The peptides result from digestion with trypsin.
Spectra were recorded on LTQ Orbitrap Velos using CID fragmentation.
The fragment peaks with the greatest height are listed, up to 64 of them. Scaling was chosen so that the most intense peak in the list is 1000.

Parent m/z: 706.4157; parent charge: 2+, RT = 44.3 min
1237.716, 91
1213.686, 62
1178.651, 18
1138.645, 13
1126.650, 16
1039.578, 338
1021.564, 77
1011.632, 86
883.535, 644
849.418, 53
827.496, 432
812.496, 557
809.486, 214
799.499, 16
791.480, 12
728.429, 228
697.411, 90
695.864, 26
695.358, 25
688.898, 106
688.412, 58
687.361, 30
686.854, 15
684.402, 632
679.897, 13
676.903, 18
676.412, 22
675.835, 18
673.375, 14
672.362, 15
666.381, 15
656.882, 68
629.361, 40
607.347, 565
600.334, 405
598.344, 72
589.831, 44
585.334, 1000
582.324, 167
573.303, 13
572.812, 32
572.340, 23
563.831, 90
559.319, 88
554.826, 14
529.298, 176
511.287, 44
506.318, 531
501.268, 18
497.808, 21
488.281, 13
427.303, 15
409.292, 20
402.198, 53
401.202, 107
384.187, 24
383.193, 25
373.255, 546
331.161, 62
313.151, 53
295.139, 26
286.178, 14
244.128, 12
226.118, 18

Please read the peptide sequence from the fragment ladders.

In neutral form, the 2+ precursor at m/z 706.4157 has a mass of 1410.817 Da.

Reading the y ions from the C-terminus, with water plus a proton (19.018) as the start:
y(n) 373.255: +354.237 = residues not identified by this step
y(n) 488.281: +115.026 = D
y(n) 585.334: +97.053 = P
y(n) 684.402: +99.068 = V
y(n) 812.496: +128.094 = K
y(n) 883.535: +71.039 = A
y(n) 1011.632: +128.097 = K
y(n) 1126.650: +115.018 = D
y(n) 1213.686: +87.036 = S
Taking the last y ion from MH+ leaves 198.14 = maybe V + V

b series (read from the N-terminus; start 1.007, a proton):
b(n) 286.178: +285.171 = residues not identified by this step
b(n) 401.202: +115.024 = D
b(n) 529.298: +128.096 = K
b(n) 600.334: +71.036 = A
b(n) 728.429: +128.095 = K
b(n) 827.496: +99.067 = V
b(n) 1039.578: +212.082 = a gap that may be D + P (this step gives no order)
b(n) 1138.645: +99.067 = V
b(n) 1237.716: +99.071 = V
Remaining mass between the last b ion and MH+ - H2O: 156.10 = R

That gives [gap 198.14]SDKAKVPDVVR; these steps do not settle the rest.

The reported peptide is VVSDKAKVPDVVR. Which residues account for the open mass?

The gap of 198.14 is VV, calculated 198.137.
Whole peptide: calculated 1410.819 Da, measured 1410.817.

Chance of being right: 99%
Ions assigned: y3 = 373.255, y4 = 488.281, y5 = 585.334, y6 = 684.402, y7 = 812.496, y8 = 883.535, y9 = 1011.632, y9++ = 506.318, y10 = 1126.650, y10++ = 563.831, y11 = 1213.686, y11++ = 607.347, y12++ = 656.882, b3 = 286.178, b4 = 401.202, b5 = 529.298, b6 = 600.334, b7 = 728.429, b8 = 827.496, b10 = 1039.578, b11 = 1138.645, b12 = 1237.716, y9-NH3++ = 497.808, y10-H2O++ = 554.826, y11-H2O++ = 598.344, b4-H2O = 383.193, b5-H2O = 511.287, b6-H2O = 582.324, b8-H2O = 809.486, b10-H2O = 1021.564, a6 = 572.340, a8 = 799.499, precursor-H2O++ = 697.411, int. DK = 244.128, int. SDK-H2O = 313.151, int. SDK = 331.161, int. SDKA = 402.198, int. KAKV = 427.303